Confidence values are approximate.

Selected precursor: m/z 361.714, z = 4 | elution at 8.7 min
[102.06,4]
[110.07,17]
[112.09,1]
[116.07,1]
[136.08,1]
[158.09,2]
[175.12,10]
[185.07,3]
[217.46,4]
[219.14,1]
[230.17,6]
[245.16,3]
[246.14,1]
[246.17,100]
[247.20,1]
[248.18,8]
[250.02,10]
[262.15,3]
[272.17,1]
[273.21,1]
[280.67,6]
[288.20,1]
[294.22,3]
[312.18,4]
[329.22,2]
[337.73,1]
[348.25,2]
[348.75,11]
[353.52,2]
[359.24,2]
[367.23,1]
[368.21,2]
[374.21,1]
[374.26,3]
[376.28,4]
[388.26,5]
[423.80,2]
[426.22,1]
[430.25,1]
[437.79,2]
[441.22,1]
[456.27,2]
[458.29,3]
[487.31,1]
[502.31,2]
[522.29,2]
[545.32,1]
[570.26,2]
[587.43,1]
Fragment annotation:
y1 +R 175.12
y2 +H 312.18
y3 +E 441.22
y4 +E 570.26
b1 +(tmt)-K(tmt) 587.43
b1²⁺ 294.22
b2²⁺ +S 337.73
b3²⁺ +T 388.26
b4²⁺ +V 437.79
b5²⁺ +E 502.31
y1-NH3 158.09
b2-NH3²⁺ 329.22
immonium E 102.06
immonium H 110.07
immonium R-NH3 112.09
intact tag 230.17
Candidate: (tmt)-K(tmt)STVEEHR - 99%
Calculated mass: 1442.8247 Da
Matched intensity: 25%
Backbone bonds with an ion: 7 of 7
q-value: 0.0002
Protein: GPRIN family member 3 (Gprin3, A0ABK0LZG4)
Position in protein: 628-635
Observed mass: 1442.827 Da
Order taken from the database: none

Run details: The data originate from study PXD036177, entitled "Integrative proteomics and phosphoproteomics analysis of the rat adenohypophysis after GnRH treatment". Organism: Rattus norvegicus. The sample: material: adenohypophysis; multiplexed conditions: negative control and GnRH (gonadorelin) treated. Proteolysis was carried out with trypsin. Peptides were fragmented with HCD and the spectra were recorded on Q Exactive HF.